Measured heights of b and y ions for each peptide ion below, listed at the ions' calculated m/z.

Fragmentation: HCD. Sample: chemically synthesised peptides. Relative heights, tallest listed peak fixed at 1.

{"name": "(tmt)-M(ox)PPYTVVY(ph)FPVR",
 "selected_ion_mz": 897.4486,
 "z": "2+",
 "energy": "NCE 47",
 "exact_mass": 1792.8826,
 "peakList": {"175.119": [1.00, "y1"], "274.187": [0.07, "y2"], "371.240": [0.55, "y3"], "377.206": [0.40, "b1"], "474.258": [0.02, "b2"], "518.309": [0.23, "y4"], "734.374": [0.03, "b4"], "761.338": [0.10, "y5"], "835.422": [0.04, "b5"], "860.407": [0.18, "y6"], "934.491": [0.04, "b6"], "959.475": [0.16, "y7"], "1060.523": [0.10, "y8"], "1223.586": [0.06, "y9"], "1320.639": [0.11, "y10"], "1417.692": [0.06, "y11"]}}

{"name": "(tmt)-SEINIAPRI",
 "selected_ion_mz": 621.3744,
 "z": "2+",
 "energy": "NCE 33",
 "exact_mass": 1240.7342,
 "peakList": {"288.203": [0.04, "y2"], "317.202": [0.19, "b1"], "385.256": [0.27, "y3"], "446.245": [0.45, "b2"], "456.293": [0.22, "y4"], "555.827": [0.81, "b8++"], "559.329": [0.20, "b3"], "569.377": [0.08, "y5"], "673.372": [0.69, "b4"], "683.420": [0.23, "y6"], "786.456": [0.52, "b5"], "796.504": [0.30, "y7"], "857.493": [1.00, "b6"], "925.547": [0.15, "y8"], "954.546": [0.04, "b7"]}}

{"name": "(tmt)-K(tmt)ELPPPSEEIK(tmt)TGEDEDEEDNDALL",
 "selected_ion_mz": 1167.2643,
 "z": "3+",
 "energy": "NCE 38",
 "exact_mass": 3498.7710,
 "peakList": {"132.102": [0.02, "y1"], "245.186": [0.10, "y2"], "294.218": [0.05, "b1++"], "358.739": [0.66, "b2++"], "415.281": [0.80, "b3++"], "463.807": [1.00, "b4++"], "512.334": [0.12, "b5++"], "587.428": [0.20, "b1"], "604.376": [0.04, "b7++"], "668.897": [0.10, "b8++"], "716.471": [0.63, "b2"], "733.419": [0.20, "b9++"], "789.961": [0.03, "b10++"], "829.555": [0.87, "b3"], "926.608": [0.09, "b4"], "968.590": [0.26, "b11++"], "1019.114": [0.08, "b12++"], "1047.624": [0.04, "b13++"], "1112.146": [0.08, "b14++"], "1169.659": [0.13, "b15++"], "1234.180": [0.05, "b16++"], "1291.694": [0.11, "b17++"], "1336.788": [0.03, "b8"], "1356.215": [0.05, "b18++"], "1465.830": [0.03, "b9"]}}

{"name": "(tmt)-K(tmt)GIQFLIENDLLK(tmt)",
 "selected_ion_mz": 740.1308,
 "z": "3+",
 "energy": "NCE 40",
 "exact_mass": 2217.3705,
 "peakList": {"294.218": [0.02, "b1++"], "322.728": [0.07, "b2++"], "376.276": [0.42, "y1"], "379.270": [0.22, "b3++"], "443.300": [1.00, "b4++"], "489.360": [0.28, "y2"], "516.834": [0.87, "b5++"], "573.376": [0.53, "b6++"], "587.428": [0.06, "b1"], "602.444": [0.24, "y3"], "629.918": [0.11, "b7++"], "644.450": [0.06, "b2"], "694.439": [0.07, "b8++"], "717.471": [0.09, "y4"], "751.461": [0.03, "b9++"], "757.534": [0.08, "b3"], "808.974": [0.11, "b10++"], "831.514": [0.13, "y5"], "885.592": [0.15, "b4"], "960.556": [0.14, "y6"], "1032.661": [0.12, "b5"], "1073.640": [0.08, "y7"], "1145.745": [0.07, "b6"], "1186.724": [0.03, "y8"], "1258.829": [0.02, "b7"], "1333.793": [0.01, "y9"]}}

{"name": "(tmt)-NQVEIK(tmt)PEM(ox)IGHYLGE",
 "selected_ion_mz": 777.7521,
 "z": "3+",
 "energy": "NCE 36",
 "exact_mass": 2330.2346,
 "peakList": {"148.060": [0.03, "y1"], "205.082": [0.05, "y2"], "318.166": [0.03, "y3"], "344.213": [0.05, "b1"], "472.272": [0.08, "b2"], "481.229": [0.03, "y4"], "571.340": [0.06, "b3"], "585.866": [1.00, "b6++"], "618.288": [0.02, "y5"], "634.392": [0.02, "b7++"], "675.310": [0.02, "y6"], "698.914": [0.24, "b8++"], "700.383": [0.12, "b4"], "772.431": [0.21, "b9++"], "813.467": [0.05, "b5"], "828.973": [0.14, "b10++"], "857.484": [0.37, "b11++"], "926.014": [0.05, "b12++"], "1170.725": [0.02, "b6"]}}

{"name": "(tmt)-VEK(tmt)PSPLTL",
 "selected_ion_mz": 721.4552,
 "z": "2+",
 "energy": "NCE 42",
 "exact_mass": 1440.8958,
 "peakList": {"132.102": [0.05, "y1"], "233.150": [0.24, "y2"], "329.239": [0.51, "b1"], "346.234": [0.02, "y3"], "443.286": [0.19, "y4"], "456.800": [0.13, "b4++"], "458.281": [0.64, "b2"], "500.316": [1.00, "b5++"], "530.318": [0.02, "y5"], "548.842": [0.15, "b6++"], "605.384": [0.39, "b7++"], "627.371": [0.08, "y6"], "655.908": [0.09, "b8++"], "815.539": [0.16, "b3"], "912.592": [0.04, "b4"], "984.629": [0.06, "y7"], "999.624": [0.06, "b5"], "1113.672": [0.04, "y8"]}}

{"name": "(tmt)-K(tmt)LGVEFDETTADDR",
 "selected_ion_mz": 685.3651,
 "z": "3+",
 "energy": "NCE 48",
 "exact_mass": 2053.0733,
 "peakList": {"175.119": [1.00, "y1"], "290.146": [0.92, "y2"], "294.218": [0.16, "b1++"], "350.760": [0.10, "b2++"], "379.270": [0.29, "b3++"], "405.173": [0.06, "y3"], "428.805": [0.10, "b4++"], "476.210": [0.03, "y4"], "493.326": [0.20, "b5++"], "566.860": [0.03, "b6++"], "577.258": [0.03, "y5"], "587.428": [0.12, "b1"], "624.374": [0.22, "b7++"], "678.305": [0.04, "y6"], "688.895": [0.03, "b8++"], "757.534": [0.05, "b3"], "807.348": [0.07, "y7"], "856.602": [0.02, "b4"], "985.645": [0.01, "b5"], "1069.443": [0.02, "y9"], "1247.740": [0.02, "b7"]}}